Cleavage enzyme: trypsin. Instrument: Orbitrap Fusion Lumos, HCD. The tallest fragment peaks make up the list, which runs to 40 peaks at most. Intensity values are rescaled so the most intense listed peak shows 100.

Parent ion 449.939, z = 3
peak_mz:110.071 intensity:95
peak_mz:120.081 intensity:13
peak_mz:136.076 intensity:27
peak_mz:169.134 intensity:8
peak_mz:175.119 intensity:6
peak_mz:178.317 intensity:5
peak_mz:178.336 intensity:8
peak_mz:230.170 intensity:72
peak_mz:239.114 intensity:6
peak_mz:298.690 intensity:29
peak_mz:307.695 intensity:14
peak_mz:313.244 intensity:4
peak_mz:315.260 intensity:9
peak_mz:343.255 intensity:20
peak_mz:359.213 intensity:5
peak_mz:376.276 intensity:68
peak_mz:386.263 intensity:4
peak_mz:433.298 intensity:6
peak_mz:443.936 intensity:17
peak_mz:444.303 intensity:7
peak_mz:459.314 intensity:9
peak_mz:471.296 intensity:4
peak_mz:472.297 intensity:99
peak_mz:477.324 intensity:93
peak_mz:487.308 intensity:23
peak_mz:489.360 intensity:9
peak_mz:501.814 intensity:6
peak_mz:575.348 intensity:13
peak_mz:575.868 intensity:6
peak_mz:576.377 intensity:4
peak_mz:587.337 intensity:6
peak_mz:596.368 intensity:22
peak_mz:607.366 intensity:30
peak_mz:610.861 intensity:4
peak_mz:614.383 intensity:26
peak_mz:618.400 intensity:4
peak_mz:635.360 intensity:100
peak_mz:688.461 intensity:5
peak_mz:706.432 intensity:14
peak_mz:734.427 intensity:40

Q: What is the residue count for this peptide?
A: 7 residues.

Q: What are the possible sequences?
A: [TMT6plex]-IEYVHTK[TMT6plex] (prob. 99%)

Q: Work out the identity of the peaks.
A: 110.071 [imm H]; 136.076 [imm Y]; 230.170 [tag ion]; 239.114 [int. HT]; 298.690 [y_3-H2O 2+]; 307.695 [y_3 2+]; 315.260 [a_1]; 343.255 [b_1]; 376.276 [y_1]; 443.936 [precursor-H2O 3+]; 444.303 [a_2]; 459.314 [y_2-H2O]; 472.297 [b_2]; 477.324 [y_2]; 596.368 [y_3-H2O]; 607.366 [a_3]; 614.383 [y_3]; 635.360 [b_3]; 706.432 [a_4]; 734.427 [b_4]

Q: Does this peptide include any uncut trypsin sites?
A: The peptide contains none.

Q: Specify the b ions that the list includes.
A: b1, b2, b3 and b4.

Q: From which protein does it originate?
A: Casein kinase I isoform alpha-like (CSNK1A1L, Q8N752), residues 124 to 130; the same sequence is also encoded elsewhere (other genes: 1).

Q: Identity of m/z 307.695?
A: The annotation at m/z 307.695 is y_3 2+, which stands for the last 3 residues (HTK), charge 2+.